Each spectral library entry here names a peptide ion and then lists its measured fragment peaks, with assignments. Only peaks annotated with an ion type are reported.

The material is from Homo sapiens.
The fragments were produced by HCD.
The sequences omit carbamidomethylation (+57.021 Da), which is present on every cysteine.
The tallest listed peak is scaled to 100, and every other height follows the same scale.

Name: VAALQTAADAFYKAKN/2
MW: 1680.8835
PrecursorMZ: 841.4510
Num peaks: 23
101.072 9 Imm-Q
120.081 10 Imm-F
136.076 8 Imm-Y
157.132 6 internal-AL-CO
171.113 38 b(2)
185.128 8 internal-AL
200.140 8 internal-KA
242.149 100 b(3)
313.187 6 internal-ALQ
327.239 24 a(4)
355.235 8 b(4)
384.224 7 internal-AALQ
460.283 11 y(4)
483.289 9 b(5)
623.353 8 y(5)
747.873 8 y(14)-NH3 2+
770.420 9 y(6)
956.479 21 y(8)
1027.517 51 y(9)
1098.566 47 y(10)
1199.602 52 y(11)
1310.636 9 y(12)-NH3
1327.647 22 y(12)
P(correct): 99%

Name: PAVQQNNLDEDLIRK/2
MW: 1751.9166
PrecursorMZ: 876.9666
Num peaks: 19
129.101 16 y(1)-H2O
141.102 46 a(2)
147.113 8 y(1)
169.097 100 b(2)
268.165 57 b(3)
299.171 11 internal-AVQ
303.212 14 y(2)
396.223 31 b(4)
524.281 14 b(5)
529.381 44 y(4)
644.403 16 y(5)
734.375 8 y(12)-H2O 2+
773.444 21 y(6)
792.911 14 y(13) 2+
888.476 40 y(7)
1001.550 16 y(8)
1115.585 26 y(9)
1340.654 27 y(11)-NH3
1357.701 53 y(11)
P(correct): 99%

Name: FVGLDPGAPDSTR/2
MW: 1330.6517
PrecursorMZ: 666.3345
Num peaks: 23
120.081 15 Imm-F
171.113 1 internal-GL
175.120 1 y(1)
219.150 36 a(2)
247.145 20 b(2)
286.140 5 internal-GLD
304.166 21 b(3)
363.200 6 y(3)
385.209 3 internal-VGLD
389.254 4 a(4)
400.699 15 y(8) 2+
417.251 3 b(4)
532.277 9 b(5)
575.279 14 y(5)
592.801 1 y(12) 2+
646.322 2 y(6)
657.330 1 parent-H2O 2+
703.338 6 y(7)
757.384 1 b(8)
783.370 4 y(8)-NH3
800.391 100 y(8)
915.416 19 y(9)
1085.523 21 y(11)
P(correct): 99%